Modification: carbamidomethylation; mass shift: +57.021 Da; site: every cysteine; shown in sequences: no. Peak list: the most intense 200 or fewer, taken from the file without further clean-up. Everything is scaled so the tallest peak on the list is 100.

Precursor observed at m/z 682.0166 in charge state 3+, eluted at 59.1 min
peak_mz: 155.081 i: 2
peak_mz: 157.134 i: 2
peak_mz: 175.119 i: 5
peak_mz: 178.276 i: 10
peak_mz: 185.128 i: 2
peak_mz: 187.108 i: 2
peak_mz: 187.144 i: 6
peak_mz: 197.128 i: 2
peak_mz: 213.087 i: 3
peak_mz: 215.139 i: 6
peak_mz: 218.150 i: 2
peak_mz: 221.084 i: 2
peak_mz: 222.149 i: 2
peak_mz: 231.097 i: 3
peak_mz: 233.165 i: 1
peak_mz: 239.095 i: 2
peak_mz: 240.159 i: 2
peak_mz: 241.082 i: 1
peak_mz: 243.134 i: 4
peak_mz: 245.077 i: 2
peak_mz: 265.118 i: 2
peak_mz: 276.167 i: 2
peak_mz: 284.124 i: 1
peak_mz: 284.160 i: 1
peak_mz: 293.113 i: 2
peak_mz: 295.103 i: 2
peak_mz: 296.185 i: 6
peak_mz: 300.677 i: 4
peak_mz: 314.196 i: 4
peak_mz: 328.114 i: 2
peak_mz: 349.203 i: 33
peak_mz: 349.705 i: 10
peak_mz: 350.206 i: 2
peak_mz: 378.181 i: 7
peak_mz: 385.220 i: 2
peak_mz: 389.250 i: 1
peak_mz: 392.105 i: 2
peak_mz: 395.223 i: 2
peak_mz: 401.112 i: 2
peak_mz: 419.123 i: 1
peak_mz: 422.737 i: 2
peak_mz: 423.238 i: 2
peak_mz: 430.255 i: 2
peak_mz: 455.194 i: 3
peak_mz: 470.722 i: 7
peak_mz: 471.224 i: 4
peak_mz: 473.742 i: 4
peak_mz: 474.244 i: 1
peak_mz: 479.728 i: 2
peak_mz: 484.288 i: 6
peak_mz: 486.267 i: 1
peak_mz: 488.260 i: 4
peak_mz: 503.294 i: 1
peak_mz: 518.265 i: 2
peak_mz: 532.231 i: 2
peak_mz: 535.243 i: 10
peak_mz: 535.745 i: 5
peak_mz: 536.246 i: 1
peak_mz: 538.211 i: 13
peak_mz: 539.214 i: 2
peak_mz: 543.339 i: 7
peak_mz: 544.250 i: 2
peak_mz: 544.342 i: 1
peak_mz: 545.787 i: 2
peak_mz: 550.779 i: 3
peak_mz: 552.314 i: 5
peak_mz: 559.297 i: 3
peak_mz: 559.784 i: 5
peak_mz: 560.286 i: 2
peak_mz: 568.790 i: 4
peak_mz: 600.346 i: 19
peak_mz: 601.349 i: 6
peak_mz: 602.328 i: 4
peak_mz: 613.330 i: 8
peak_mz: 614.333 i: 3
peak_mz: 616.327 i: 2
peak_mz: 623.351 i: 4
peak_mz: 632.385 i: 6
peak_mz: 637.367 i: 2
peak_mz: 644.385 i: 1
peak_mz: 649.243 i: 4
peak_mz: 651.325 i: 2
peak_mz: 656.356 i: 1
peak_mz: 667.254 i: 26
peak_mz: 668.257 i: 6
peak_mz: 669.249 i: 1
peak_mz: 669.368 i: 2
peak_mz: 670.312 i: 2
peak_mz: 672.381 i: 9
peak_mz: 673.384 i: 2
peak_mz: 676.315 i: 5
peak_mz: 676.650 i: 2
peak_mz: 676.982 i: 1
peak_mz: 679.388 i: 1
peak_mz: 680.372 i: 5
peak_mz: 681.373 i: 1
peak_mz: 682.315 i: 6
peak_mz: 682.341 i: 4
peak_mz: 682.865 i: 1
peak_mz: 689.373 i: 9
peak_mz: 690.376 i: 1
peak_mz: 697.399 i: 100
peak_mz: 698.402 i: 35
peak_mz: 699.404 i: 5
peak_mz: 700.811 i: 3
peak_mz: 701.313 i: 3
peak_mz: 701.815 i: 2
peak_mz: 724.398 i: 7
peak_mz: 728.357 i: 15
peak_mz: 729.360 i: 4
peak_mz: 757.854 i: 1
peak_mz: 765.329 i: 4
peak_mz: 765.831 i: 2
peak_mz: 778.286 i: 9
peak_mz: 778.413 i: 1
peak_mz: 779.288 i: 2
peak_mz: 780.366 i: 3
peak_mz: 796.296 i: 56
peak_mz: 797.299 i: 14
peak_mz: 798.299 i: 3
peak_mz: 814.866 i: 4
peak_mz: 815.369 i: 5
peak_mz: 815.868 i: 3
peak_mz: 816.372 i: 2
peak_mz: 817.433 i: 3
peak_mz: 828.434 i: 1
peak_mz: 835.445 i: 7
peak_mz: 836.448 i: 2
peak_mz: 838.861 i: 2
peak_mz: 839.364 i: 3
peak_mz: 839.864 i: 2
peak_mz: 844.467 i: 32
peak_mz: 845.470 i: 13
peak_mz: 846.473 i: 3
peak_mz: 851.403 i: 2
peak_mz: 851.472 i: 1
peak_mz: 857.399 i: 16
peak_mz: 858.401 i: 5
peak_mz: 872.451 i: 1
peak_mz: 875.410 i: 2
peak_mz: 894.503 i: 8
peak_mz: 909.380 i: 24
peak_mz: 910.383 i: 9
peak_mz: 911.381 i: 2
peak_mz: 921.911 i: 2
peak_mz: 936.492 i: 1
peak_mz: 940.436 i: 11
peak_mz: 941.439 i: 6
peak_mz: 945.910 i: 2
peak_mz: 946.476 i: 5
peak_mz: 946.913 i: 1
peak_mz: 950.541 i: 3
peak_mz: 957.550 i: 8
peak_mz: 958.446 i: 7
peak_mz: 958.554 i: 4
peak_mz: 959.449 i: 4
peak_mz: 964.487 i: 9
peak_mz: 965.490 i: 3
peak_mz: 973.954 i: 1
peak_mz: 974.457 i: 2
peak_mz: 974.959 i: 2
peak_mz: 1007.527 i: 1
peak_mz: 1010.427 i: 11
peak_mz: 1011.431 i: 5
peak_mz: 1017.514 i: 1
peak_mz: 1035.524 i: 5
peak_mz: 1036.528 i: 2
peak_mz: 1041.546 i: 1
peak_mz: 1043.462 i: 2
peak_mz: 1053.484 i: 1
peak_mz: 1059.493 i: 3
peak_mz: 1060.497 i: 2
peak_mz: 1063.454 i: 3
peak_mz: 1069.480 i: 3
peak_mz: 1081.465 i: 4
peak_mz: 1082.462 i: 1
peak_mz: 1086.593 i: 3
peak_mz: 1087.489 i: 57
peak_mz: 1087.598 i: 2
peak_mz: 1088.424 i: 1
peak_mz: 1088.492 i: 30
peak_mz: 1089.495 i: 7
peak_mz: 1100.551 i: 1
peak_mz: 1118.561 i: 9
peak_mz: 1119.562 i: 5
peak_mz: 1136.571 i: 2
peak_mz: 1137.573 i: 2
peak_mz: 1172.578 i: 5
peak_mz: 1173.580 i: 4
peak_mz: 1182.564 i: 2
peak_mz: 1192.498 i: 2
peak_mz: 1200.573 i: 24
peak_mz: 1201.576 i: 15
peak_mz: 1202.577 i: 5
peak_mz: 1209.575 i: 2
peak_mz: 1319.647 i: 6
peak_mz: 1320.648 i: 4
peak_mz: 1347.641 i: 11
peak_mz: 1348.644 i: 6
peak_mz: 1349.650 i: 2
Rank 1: REVVEDETELFPPNLTR (prob. 99%)
Formula: C89H142N24O31 | Precursor error: +0.3 ppm | Cleavages seen: 14 of 16 | From protein: DNA replication licensing factor MCM7 (MCM7, P38132) | Stretches of unproven order: R1-V3
Assigned peaks: 175.119 (y1), 187.144 (internal LT-CO), 197.128 (internal LT-H2O), 213.087 (internal ET-H2O), 215.139 (internal LT), 231.097 (internal ET), 243.134 (internal EL), 245.077 (internal ED), 276.167 (y2), 300.677 (y5++), 349.203 (y6++), 349.705 (y6++ isotope), 350.206 (y6++ 2nd isotope), 385.220 (b3), 389.250 (y3), 422.737 (y7++), 423.238 (y7++ isotope), 470.722 (b8-H2O++), 471.224 (b8-H2O++ isotope), 479.728 (b8++), 484.288 (b4), 486.267 (y4-NH3), 503.294 (y4), 535.243 (b9-H2O++), 535.745 (b9-H2O++ isotope), 536.246 (b9-H2O++ 2nd isotope), 544.250 (b9++), 600.346 (y5), 601.349 (y5 isotope), 613.330 (b5), 614.333 (b5 isotope), 679.388 (y6-H2O), 680.372 (y6-NH3), 681.373 (y6-NH3 isotope), 697.399 (y6), 698.402 (y6 isotope), 699.404 (y6 2nd isotope), 728.357 (b6), 729.360 (b6 isotope), 844.467 (y7), 845.470 (y7 isotope), 846.473 (y7 2nd isotope), 857.399 (b7), 858.401 (b7 isotope), 940.436 (b8-H2O), 941.439 (b8-H2O isotope), 957.550 (y8), 958.446 (b8), 958.554 (y8 isotope), 959.449 (b8 isotope), 1059.493 (a9), 1060.497 (a9 isotope), 1069.480 (b9-H2O), 1086.593 (y9), 1087.489 (b9), 1087.598 (y9 isotope), 1088.492 (b9 isotope), 1089.495 (b9 2nd isotope), 1172.578 (a10), 1173.580 (a10 isotope), 1182.564 (b10-H2O), 1200.573 (b10), 1201.576 (b10 isotope), 1202.577 (b10 2nd isotope), 1319.647 (a11), 1320.648 (a11 isotope), 1347.641 (b11), 1348.644 (b11 isotope), 1349.650 (b11 2nd isotope)

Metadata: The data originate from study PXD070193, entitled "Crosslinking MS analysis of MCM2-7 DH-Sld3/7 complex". Taxonomy: Saccharomyces cerevisiae. Crosslinking mass spectrometry was used to check the 3D organisation of the phosphorylated MCM2-7 double hexamer bound to Sld3-Sld7, especially the flexible Sld3/7 regions, in support of cryo-EM models. A single BS3-crosslinked preparation was digested and fractionated by size exclusion chromatography, and each fraction was analysed by LC-MS/MS, with some fractions injected twice. Sample conditions: run type: fraction series; material: purified MCM2-7 double hexamer-Sld3/Sld7 protein complex; treatment: BS3 crosslinking; dose: 5 mM BS3; extract: tryptic peptides, size exclusion enriched crosslinked peptides; fraction: SEC fraction 9. Proteolysis was carried out with trypsin. Recorded on Orbitrap Fusion Lumos.